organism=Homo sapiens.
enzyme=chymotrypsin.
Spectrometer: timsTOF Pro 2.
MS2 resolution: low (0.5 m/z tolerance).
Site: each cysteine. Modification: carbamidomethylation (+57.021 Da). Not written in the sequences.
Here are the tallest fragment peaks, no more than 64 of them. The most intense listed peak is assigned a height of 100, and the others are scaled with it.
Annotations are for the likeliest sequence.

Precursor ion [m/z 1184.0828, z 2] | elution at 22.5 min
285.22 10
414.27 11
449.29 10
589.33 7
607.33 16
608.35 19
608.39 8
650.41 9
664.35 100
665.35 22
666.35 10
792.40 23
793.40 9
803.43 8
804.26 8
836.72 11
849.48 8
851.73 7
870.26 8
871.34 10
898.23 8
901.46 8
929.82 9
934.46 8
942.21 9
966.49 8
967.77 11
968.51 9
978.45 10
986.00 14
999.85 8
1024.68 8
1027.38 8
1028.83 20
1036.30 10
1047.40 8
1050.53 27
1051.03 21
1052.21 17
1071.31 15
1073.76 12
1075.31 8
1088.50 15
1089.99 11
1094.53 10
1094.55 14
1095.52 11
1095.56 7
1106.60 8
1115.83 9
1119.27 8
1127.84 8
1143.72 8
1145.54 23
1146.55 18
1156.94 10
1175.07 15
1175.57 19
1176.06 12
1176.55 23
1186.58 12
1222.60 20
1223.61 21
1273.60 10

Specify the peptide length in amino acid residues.
21 residues long.

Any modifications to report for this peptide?
No, none to report.

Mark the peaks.
664.35 (y6) | 792.40 (y7) | 1145.54 (y10) | 1273.60 (y11) | 449.29 (b4) | 607.33 (b6) | 803.43 (b8) | 966.49 (b9) | 1094.55 (b10) | 1222.60 (b11) | 589.33 (b6-H2O) | 1175.07 (prec-H2O(2+)) | 665.35 (y6 M+1) | 793.40 (y7 M+1) | 1095.52 (b10 M+1) | 1146.55 (y10 M+1)

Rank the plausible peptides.
HIPTSAPVYQQPQQQPVAQSY
Est. probability: 0.99
Other contenders: nothing close

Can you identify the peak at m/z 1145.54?
m/z: 1145.54 | Ion: y10 | Description: the last 10 residues (PQQQPVAQSY), charge 1+

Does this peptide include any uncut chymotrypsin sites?
Total missed: 1 (after Y9).